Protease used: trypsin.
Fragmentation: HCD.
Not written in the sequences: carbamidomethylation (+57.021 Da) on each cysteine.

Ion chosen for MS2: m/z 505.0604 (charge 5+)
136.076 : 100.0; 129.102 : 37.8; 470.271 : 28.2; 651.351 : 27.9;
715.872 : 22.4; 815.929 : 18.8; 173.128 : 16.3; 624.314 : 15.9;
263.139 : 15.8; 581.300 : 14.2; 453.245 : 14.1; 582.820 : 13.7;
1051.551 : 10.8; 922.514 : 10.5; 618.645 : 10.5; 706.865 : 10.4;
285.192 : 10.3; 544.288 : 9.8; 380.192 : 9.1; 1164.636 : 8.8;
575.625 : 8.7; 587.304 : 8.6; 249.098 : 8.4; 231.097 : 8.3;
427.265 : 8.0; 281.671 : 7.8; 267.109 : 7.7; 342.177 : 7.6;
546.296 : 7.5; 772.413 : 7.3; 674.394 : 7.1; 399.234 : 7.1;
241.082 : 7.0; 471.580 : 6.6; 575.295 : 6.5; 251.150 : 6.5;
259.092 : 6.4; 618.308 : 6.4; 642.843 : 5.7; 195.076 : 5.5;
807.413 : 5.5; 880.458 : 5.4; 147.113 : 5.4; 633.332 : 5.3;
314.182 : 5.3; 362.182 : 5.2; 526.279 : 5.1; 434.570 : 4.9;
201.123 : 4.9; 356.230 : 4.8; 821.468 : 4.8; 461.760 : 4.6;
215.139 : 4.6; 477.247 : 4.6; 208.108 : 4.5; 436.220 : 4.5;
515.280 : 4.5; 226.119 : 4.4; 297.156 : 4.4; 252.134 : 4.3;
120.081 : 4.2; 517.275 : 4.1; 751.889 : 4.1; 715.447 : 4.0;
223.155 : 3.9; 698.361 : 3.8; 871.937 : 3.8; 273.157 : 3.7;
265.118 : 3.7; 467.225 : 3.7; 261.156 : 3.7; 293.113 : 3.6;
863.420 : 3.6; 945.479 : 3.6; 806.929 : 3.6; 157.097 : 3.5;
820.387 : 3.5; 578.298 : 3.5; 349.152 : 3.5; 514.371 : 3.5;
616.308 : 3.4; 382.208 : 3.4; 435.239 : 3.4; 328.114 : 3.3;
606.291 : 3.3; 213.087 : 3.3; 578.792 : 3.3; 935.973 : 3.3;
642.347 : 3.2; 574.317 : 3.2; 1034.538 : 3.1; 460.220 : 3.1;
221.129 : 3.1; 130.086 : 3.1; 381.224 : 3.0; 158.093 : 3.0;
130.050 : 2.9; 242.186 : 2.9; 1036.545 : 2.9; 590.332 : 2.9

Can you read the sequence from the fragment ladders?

For precursor m/z 505.0604 and charge 5+: neutral mass 2520.266 Da.

The y ladder begins at 19.018 (water plus a proton) and is read from the C-terminus:
y1 147.113: +128.095 = K
y2 261.156: +114.043 = N
y4 546.296: +285.140 = a gap (could be E + R, or V + W, in either order)
y5 674.394: +128.098 = K
y6 821.468: +147.074 = F
y7 922.514: +101.046 = T
y8 1051.551: +129.037 = E
y9 1164.636: +113.085 = L/I
What remains between the final y ion and the whole peptide (MH+)? 1356.64 = a gap that this step does not resolve

b ladder as read from the N-terminus, with a proton (1.007) as the base:
b 157.097: +156.090 = a gap (could be R, or G + V, in either order)
b 285.192: +128.095 = K
b 399.234: +114.042 = N
b 470.271: +71.037 = A
b 633.332: +163.061 = Y

Joining the ladders at b 633.332 and y 1164.636: 724.31 = a gap that this step does not resolve

Combined: {156.090}KNAY{724.31}LETFK{285.140}NK. These steps give only the mass of each gap. L stands for leucine or isoleucine, which have the same mass.

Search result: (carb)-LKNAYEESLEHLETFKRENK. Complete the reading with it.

Gap 156.090 -> (carb)-L (156.090)
Gap 724.31 -> EESLEH (724.303)
Gap 285.140 -> RE (285.144)
The whole peptide comes to 2520.261 Da, against 2520.266 measured.

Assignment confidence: confident
Fragment matches: 120.081 -> immonium F, 129.102 -> a1, 130.086 -> y1-NH3, 136.076 -> immonium Y, 147.113 -> y1, 157.097 -> b1, 173.128 -> internal SL-CO, 201.123 -> internal SL, 213.087 -> internal ET-H2O, 223.155 -> internal HL-CO, 231.097 -> internal ET, 241.082 -> internal EE-H2O, 249.098 -> internal EH-H2O, 251.150 -> internal HL, 259.092 -> internal EE, 261.156 -> y2, 265.118 -> internal YE-CO, 267.109 -> internal EH, 285.192 -> b2, 293.113 -> internal YE, 314.182 -> internal KNA, 349.152 -> internal NAY, 362.182 -> internal LEH-H2O, 380.192 -> internal LEH, 381.224 -> b3-H2O, 382.208 -> b3-NH3, 399.234 -> b3, 434.570 -> y10^3, 453.245 -> b4-NH3, 461.760 -> y7^2, 467.225 -> internal SLEH, 470.271 -> b4, 477.247 -> internal KNAY, 515.280 -> y12^3, 517.275 -> y8-H2O^2, 526.279 -> y8^2, 544.288 -> y13^3, 546.296 -> y4, 582.820 -> y9^2, 587.304 -> y14^3, 616.308 -> b5-NH3, 633.332 -> b5, 642.347 -> y10-H2O^2, 642.843 -> y10-NH3^2, 651.351 -> y10^2, 674.394 -> y5, 706.865 -> y11-H2O^2, 715.872 -> y11^2, 772.413 -> y12^2, 806.929 -> y13-H2O^2, 807.413 -> y13-NH3^2, 815.929 -> y13^2, 821.468 -> y6, 871.937 -> y14-NH3^2, 880.458 -> y14^2, 922.514 -> y7, 935.973 -> y15-H2O^2, 1051.551 -> y8, 1164.636 -> y9